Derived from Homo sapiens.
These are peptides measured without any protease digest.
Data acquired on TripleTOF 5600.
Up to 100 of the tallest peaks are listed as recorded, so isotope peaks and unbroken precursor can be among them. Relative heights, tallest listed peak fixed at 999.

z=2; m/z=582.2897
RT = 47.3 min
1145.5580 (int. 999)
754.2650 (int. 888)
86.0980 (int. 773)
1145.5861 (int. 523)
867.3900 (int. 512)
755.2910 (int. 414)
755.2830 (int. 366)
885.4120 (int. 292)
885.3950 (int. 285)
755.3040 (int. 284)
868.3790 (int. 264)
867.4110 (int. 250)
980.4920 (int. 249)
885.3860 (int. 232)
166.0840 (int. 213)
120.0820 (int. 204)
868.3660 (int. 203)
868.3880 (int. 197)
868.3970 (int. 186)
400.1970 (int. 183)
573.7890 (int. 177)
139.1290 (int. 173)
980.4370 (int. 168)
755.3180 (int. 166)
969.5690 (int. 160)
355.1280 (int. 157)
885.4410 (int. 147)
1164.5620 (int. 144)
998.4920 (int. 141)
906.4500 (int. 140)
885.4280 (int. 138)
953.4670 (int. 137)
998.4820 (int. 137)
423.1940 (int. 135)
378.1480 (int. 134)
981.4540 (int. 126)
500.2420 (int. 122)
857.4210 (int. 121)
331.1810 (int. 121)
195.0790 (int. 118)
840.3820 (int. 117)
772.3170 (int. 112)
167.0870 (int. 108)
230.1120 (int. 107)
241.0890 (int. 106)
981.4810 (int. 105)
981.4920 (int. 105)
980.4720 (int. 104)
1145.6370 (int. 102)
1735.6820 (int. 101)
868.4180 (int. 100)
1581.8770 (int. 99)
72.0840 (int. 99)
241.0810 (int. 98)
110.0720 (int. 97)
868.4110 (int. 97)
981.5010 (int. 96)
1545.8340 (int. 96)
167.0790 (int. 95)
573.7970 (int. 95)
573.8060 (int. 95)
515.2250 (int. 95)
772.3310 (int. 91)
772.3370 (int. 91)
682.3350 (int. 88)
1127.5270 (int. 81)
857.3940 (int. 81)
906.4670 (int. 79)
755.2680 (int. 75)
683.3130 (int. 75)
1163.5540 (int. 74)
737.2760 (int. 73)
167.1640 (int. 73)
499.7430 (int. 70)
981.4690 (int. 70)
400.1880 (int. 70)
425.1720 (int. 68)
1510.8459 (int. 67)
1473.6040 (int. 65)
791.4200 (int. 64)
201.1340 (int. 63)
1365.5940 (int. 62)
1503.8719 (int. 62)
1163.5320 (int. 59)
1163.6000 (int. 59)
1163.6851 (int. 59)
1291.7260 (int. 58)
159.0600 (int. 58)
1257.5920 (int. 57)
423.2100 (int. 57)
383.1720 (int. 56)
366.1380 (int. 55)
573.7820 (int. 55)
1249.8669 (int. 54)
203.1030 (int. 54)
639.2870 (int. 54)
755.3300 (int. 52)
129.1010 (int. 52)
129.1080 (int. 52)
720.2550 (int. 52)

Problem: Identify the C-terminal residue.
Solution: It is phenylalanine (F).

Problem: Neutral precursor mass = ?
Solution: Neutral mass: 1162.565 Da; formula: (m/z − 1.00728) × 2.

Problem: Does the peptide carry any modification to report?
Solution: Nope.

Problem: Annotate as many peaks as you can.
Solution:
ion	m/z
y1	166.08
y7	906.47
b6	772.32
b7	885.41
b8	998.49
b8++	499.74
b2-NH3	241.08
b3-H2O	355.13
b5-H2O	639.29
b6-NH3	755.29
b6-NH3++	378.15
b7-H2O	867.39
b7-NH3	868.38
b8-H2O	980.47
b8-NH3	981.45
a2	230.11
parent-NH3++	573.78
imm(L/I)	86.10
imm(F)	120.08
b8-H2O iso1	981.47

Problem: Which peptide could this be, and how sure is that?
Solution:
- QEDQRDLIF | near certain, 98%

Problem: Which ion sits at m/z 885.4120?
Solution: The signal at m/z 885.4120 corresponds to b7, namely the first 7 residues (QEDQRDL), charge 1+.

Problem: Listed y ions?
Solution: y1 and y7.